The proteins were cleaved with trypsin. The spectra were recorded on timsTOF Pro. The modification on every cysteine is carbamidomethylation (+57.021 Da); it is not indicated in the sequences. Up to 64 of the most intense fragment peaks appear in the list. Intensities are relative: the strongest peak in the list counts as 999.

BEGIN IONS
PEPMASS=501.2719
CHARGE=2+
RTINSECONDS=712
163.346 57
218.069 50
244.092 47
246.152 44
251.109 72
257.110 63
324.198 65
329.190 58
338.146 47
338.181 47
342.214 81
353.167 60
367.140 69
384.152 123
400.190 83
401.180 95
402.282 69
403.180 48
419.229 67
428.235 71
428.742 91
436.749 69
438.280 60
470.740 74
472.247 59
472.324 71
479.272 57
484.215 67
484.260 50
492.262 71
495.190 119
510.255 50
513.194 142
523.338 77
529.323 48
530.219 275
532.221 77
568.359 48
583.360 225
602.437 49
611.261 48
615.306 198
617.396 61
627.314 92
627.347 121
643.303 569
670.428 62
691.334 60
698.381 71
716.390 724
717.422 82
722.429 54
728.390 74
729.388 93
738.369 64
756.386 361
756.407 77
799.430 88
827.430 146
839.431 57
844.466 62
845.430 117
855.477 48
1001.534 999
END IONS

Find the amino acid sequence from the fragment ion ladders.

Precursor m/z 501.2719, charge 2+, neutral mass 1000.529 Da.

We read the y series from the C-terminus, starting from water plus a proton (19.018):
y2 246.152: +227.134 = a gap consistent with A + R, or L/I + N, or Q + V
y4 472.324: +226.172 = a gap consistent with L/I + L/I
y6 716.390: +244.066 = a gap consistent with D + E
Last y -> MH+ (whole peptide): 285.15 = a gap consistent with E + R, or V + W

The b series goes from the N-terminus, and its starting value is a proton (1.007):
b(n) 401.180: +400.173 = a stretch that the mass alone does not identify
b(n) 530.219: +129.039 = E
b(n) 643.303: +113.084 = L/I
b(n) 756.386: +113.083 = L/I
b(n) 827.430: +71.044 = A
What is left from the last b ion to MH+ less water: 156.10 = R

Joining the ladders at b 401.180 and y 716.390: 115.03 = D

Together the steps give [285.15]DELLAR, with each open stretch written as its mass. I and L are not distinguished.

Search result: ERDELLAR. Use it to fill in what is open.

ER accounts for the 285.15 gap (calc. 285.144).
The peptide's calculated mass is 1000.530 Da.

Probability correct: 99%
Peak labels: 246.152 [y(2)]; 342.214 [y(3)-NH3]; 384.152 [b(3)-NH3]; 401.180 [b(3)]; 428.235 [y(7)-NH3 2+]; 436.749 [y(7) 2+]; 472.324 [y(4)]; 492.262 [parent-H2O 2+]; 513.194 [b(4)-NH3]; 530.219 [b(4)]; 583.360 [y(5)-H2O]; 615.306 [a(5)]; 643.303 [b(5)]; 698.381 [y(6)-H2O]; 716.390 [y(6)]; 728.390 [a(6)]; 738.369 [b(6)-H2O]; 756.386 [b(6)]; 799.430 [a(7)]; 827.430 [b(7)]; 1001.534 [parent]